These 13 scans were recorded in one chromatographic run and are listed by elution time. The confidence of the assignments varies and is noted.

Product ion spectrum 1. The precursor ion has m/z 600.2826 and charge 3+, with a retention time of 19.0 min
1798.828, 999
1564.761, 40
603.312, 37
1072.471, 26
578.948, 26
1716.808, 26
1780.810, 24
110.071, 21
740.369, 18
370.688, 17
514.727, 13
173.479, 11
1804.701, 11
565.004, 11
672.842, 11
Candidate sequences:
1. SM[Oxidation]YGHKTTHHTTERP (prob. 90%)
Mods: oxidation on M2
Stretches of unproven order: S1-M2, Y3-G4, H5-H9, T11-P15
Peak identities:
1798.828: prec
1564.761: y13
603.312: y5
578.948: prec-CH4SO^3
110.071: imm H
740.369: y6
370.688: y6^2
672.842: y11^2

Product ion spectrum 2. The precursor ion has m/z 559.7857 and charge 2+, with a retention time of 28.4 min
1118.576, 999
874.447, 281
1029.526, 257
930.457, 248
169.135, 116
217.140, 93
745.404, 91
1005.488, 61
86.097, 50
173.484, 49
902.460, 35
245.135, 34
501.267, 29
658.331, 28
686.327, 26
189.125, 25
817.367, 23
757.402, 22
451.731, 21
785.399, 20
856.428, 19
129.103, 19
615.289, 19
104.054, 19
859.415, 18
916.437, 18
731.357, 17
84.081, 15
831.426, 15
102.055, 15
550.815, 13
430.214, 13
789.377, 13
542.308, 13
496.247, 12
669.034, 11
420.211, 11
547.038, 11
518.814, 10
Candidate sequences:
1. LMENSRQAVA (prob. 99%)
Mods: none
Stretches of unproven order: N4-R6
Peak identities:
1118.576: prec
874.447: y8
1029.526: b9
930.457: b8
217.140: a2
745.404: y7
1005.488: y9
86.097: imm L/I
902.460: a8
245.135: b2
189.125: y2
104.054: imm M
859.415: b7
731.357: b6
831.426: a7
102.055: imm E
430.214: b7^2

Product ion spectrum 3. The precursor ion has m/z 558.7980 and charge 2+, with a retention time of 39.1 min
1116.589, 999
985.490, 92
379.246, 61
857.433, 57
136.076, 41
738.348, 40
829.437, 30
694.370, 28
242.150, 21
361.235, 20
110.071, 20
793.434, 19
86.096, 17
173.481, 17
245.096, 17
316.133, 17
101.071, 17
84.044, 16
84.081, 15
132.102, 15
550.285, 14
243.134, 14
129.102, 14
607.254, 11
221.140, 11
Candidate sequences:
1. KIHPM[Oxidation]AYQL (prob. 99%)
Mods: oxidation on M5
Stretches of unproven order: K1-H3, P4-A6
Peak identities:
1116.589: prec
985.490: b8
379.246: b3
857.433: b7
136.076: imm Y
738.348: y6
829.437: a7
694.370: b6
242.150: y2-H2O
361.235: b3-H2O
110.071: imm H
793.434: b7-CH4SO
86.096: imm L/I
316.133: internal PM[Oxidation]A
101.071: imm Q
84.044: imm Q-NH3
84.081: imm K-NH3
132.102: y1
550.285: prec-NH3^2
243.134: y2-NH3
607.254: internal PM[Oxidation]AYQ

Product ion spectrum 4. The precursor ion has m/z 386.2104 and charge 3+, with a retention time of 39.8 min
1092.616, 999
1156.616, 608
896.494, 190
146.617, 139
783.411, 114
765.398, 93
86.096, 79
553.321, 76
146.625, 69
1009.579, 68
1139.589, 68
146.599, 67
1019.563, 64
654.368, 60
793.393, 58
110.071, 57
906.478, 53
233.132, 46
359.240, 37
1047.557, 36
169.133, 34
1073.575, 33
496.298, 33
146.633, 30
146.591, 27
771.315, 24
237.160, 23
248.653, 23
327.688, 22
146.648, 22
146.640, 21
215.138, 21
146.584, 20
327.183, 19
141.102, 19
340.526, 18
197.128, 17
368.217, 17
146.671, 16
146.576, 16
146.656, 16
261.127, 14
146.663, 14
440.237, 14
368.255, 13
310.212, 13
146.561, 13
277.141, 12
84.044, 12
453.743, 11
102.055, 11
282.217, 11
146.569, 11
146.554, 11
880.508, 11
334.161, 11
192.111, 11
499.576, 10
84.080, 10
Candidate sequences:
1. M[Oxidation]LLETGHRAL (prob. 99%)
Mods: oxidation on M1
Stretches of unproven order: R8-L10
Peak identities:
1156.616: prec
896.494: y8
783.411: y7
765.398: y7-H2O
86.096: imm L/I
553.321: y5
1009.579: y9
654.368: y6
110.071: imm H
233.132: a2
359.240: y3
496.298: y4
248.653: y4^2
327.688: y6^2
197.128: b2-CH4SO
261.127: b2
440.237: y8-NH3^2
310.212: b3-CH4SO
84.044: imm E-H2O
102.055: imm E

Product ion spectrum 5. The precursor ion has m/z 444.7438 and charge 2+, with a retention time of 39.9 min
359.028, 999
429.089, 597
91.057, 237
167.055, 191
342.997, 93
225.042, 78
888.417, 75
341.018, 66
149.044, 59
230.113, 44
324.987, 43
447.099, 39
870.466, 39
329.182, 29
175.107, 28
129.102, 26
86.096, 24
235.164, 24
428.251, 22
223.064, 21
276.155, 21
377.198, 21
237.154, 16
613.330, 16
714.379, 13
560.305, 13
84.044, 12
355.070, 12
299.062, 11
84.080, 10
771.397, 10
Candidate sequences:
1. TQVVGQTGV (prob. 90%)
Mods: none
Stretches of unproven order: T1-Q2, G5-Q6
Peak identities:
230.113: b2
329.182: b3
175.107: y2
428.251: b4
276.155: y3
613.330: b6
714.379: b7
560.305: y6
84.044: imm Q-NH3
771.397: b8

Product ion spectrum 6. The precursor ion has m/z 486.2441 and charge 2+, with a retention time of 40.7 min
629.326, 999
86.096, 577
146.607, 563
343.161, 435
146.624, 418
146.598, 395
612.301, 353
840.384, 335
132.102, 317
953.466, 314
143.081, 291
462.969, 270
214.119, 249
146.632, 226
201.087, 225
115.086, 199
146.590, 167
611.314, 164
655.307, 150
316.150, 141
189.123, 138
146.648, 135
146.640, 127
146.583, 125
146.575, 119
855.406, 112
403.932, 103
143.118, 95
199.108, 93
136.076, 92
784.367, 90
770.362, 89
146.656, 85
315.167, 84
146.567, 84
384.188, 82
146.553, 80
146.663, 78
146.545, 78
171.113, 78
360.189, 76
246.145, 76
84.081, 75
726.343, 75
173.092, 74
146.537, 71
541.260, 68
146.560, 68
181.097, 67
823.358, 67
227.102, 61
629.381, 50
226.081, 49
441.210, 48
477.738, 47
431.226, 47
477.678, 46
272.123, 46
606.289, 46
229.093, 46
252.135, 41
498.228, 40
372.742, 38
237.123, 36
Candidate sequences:
1. AAAEPTANGGL (prob. 99%)
Mods: none
Stretches of unproven order: P5-T6
Peak identities:
629.326: y7
86.096: imm L/I
343.161: b4
612.301: b7
840.384: b10
132.102: y1
143.081: b2
214.119: b3
201.087: internal AE
115.086: a2
611.314: y7-H2O
189.123: y2
199.108: internal PT
315.167: a4
384.188: internal PTAN
171.113: y2-H2O
360.189: y4
246.145: y3
726.343: b8
173.092: internal TA
541.260: b6
181.097: internal PT-H2O
823.358: b10-NH3
227.102: internal EP
441.210: internal PTANG
431.226: y5
272.123: internal AAE
229.093: internal NGG
498.228: internal PTANGG

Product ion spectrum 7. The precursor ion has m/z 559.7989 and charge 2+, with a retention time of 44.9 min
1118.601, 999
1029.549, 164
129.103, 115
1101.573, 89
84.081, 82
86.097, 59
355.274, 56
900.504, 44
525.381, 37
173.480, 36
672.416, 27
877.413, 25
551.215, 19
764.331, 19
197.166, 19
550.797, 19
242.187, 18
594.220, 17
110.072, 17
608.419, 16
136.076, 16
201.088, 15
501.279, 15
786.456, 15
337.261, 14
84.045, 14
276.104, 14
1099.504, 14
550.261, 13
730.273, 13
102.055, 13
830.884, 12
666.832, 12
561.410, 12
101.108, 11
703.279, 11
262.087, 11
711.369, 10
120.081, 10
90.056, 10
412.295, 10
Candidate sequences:
1. KLIGLM[Oxidation]NNEA (prob. 99%)
Mods: oxidation on M6
Stretches of unproven order: K1-L2
Peak identities:
1118.601: prec
1029.549: b9
84.081: imm K-NH3
86.097: imm L/I
355.274: b3
900.504: b8
525.381: b5
672.416: b6
877.413: y8
764.331: y7
550.797: prec-H2O^2
242.187: b2
594.220: y5
608.419: b6-CH4SO
201.088: y2-H2O
786.456: b7
337.261: b3-H2O
84.045: imm E-H2O
102.055: imm E
101.108: a1
90.056: y1
412.295: b4

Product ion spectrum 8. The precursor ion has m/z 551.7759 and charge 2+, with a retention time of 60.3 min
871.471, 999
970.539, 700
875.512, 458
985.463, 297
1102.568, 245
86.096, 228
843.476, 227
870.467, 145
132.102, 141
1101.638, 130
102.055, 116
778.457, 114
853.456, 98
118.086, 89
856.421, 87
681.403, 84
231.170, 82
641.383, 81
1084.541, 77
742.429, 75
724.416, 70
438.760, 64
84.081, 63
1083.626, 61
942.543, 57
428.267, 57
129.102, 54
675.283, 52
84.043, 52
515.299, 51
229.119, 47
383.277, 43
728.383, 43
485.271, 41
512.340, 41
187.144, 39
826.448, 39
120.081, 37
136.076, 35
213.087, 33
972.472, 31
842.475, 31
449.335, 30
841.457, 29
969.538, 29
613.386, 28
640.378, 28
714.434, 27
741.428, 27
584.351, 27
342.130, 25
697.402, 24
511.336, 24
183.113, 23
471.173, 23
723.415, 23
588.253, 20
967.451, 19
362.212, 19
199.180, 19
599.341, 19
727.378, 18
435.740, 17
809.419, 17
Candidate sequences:
1. KLWSPDEEV (prob. 99%)
Mods: none
Stretches of unproven order: K1-W3, P5-D6
Peak identities:
985.463: b8
86.096: imm L/I
102.055: imm E
118.086: y1
856.421: b7
84.081: imm K-NH3
428.267: b3
675.283: y6
515.299: b4
229.119: y2-H2O
588.253: y5
967.451: b8-H2O
727.378: b6

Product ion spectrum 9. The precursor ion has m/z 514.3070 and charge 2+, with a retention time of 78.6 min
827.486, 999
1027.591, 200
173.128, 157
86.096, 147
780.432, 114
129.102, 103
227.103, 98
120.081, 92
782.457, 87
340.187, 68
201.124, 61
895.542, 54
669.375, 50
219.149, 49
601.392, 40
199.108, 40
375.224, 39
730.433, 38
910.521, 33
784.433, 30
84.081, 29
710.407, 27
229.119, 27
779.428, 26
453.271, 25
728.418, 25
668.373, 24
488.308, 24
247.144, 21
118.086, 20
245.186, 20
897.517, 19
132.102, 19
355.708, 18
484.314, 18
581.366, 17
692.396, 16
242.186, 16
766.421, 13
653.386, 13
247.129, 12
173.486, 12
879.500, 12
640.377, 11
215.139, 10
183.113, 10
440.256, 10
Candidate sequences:
1. SLPEILKEV (prob. 70%)
2. SLPELIKEV (prob. 25%)
Peak identities, taking the likeliest candidate:
827.486: y7
173.128: a2
86.096: imm L/I
227.103: internal PE
340.187: internal LPE
201.124: b2
601.392: y5
199.108: internal PE-CO
375.224: y3
730.433: y6
910.521: b8
84.081: imm K-NH3
710.407: internal PEILKE
229.119: y2-H2O
453.271: internal LPEI
488.308: y4
118.086: y1
484.314: internal EILK
581.366: internal PEILK
242.186: internal LK
653.386: b6
247.129: y2
183.113: b2-H2O

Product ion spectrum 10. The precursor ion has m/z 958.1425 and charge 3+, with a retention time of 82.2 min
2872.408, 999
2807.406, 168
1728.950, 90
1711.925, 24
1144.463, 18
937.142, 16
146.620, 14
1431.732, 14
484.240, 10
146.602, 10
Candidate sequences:
1. [Acetyl]-MM[Oxidation]EELHSLDPRRQELLEARFTGVG (prob. 30%)
2. [Acetyl]-M[Oxidation]MEELHSLDPRRQELLEARFTGVG (prob. 30%)
Peak identities, taking the likeliest candidate:
2872.408: prec
1728.950: y15
1711.925: y15-NH3
1144.463: b9

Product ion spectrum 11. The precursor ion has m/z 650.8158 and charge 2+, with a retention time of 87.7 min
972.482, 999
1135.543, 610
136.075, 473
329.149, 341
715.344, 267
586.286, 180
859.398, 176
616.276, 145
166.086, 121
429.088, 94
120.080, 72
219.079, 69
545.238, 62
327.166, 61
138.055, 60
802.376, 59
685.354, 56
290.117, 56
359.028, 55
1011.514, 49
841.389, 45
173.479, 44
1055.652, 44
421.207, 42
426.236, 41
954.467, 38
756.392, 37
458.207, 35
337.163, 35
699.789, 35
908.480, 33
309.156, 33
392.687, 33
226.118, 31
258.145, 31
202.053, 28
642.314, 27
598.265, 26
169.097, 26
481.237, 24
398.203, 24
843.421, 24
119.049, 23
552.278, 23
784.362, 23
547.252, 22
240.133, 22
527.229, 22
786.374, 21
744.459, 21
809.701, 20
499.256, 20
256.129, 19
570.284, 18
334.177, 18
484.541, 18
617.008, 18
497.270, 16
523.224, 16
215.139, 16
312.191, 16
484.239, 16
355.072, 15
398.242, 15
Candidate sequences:
1. AM[Oxidation]APASAVSGLYF (prob. 99%)
Mods: oxidation on M2
Stretches of unproven order: A1-M2, P4-A5
Peak identities:
972.482: b11
1135.543: b12
136.075: imm Y
329.149: y2
715.344: b8
586.286: y5
859.398: b10
616.276: b7
166.086: y1
120.080: imm F
219.079: b2
545.238: b6
327.166: internal APAS
802.376: b9
685.354: y6
290.117: b3
1011.514: y10
841.389: b10-H2O
421.207: internal SGLY
426.236: internal PASAV
954.467: b11-H2O
756.392: y7
458.207: b5
908.480: b11-CH4SO
226.118: b3-CH4SO
258.145: internal SAV
598.265: b7-H2O
169.097: internal AP
481.237: b6-CH4SO
843.421: y8
552.278: b7-CH4SO
784.362: b9-H2O
240.133: internal APA
527.229: b6-H2O
499.256: y4
256.129: internal PAS
334.177: internal GLY

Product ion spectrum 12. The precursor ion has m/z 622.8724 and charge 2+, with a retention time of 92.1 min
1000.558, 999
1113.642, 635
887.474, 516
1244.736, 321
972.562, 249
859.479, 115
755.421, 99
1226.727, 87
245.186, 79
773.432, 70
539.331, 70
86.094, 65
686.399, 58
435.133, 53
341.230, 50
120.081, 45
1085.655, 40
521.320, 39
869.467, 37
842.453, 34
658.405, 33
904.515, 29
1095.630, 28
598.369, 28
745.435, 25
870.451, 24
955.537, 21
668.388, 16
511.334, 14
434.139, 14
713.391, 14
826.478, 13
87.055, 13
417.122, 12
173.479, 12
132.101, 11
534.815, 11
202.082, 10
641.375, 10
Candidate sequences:
1. RLAPTFSNLLL (prob. 99%)
Mods: none
Stretches of unproven order: R1-A3, P4-T5
Peak identities:
1000.558: b9
1113.642: b10
887.474: b8
1244.736: prec
972.562: a9
859.479: a8
755.421: b7-H2O
245.186: y2
773.432: b7
539.331: b5
686.399: b6
341.230: b3
120.081: imm F
521.320: b5-H2O
869.467: b8-H2O
658.405: a6
904.515: y8
1095.630: b10-H2O
745.435: a7
870.451: b8-NH3
668.388: b6-H2O
511.334: a5
87.055: imm N
132.101: y1
202.082: internal SN

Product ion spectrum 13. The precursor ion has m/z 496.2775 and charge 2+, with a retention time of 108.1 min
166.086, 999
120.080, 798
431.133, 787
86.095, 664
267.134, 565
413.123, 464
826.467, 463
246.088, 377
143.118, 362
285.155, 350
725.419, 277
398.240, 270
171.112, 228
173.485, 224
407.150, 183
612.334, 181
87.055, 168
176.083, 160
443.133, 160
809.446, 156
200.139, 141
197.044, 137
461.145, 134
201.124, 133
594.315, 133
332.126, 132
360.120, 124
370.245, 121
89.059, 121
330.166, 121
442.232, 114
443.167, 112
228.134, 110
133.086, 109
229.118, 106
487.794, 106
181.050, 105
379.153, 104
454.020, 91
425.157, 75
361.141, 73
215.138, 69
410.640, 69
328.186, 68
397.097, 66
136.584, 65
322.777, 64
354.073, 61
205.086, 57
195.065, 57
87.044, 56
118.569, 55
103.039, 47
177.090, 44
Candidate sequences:
1. GLNIVDITF (prob. 99%)
Mods: none
Stretches of unproven order: G1-L2, V5-D6
Peak identities:
166.086: y1
120.080: imm F
86.095: imm L/I
267.134: y2
826.467: b8
143.118: a2
285.155: b3
725.419: b7
398.240: b4
171.112: b2
612.334: b6
87.055: imm N
809.446: b8-NH3
200.139: internal LN-CO
201.124: internal DI-CO
594.315: y5
370.245: a4
330.166: internal DIT
442.232: internal NIVD
228.134: internal LN
229.118: internal DI
215.138: internal IT
328.186: internal IVD

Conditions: Sampled organism(s): Homo sapiens. The sample: run type: fraction series; strain: SK-N-MC expressing HLA-A*02:01; material: cells; health: Ewing sarcoma; treatment: untreated; extract: HLA class I peptides (bb7.2 immunoprecipitation); fraction: 10. These peptides were analyzed without prior protease digestion. The peptides were measured on Orbitrap Fusion.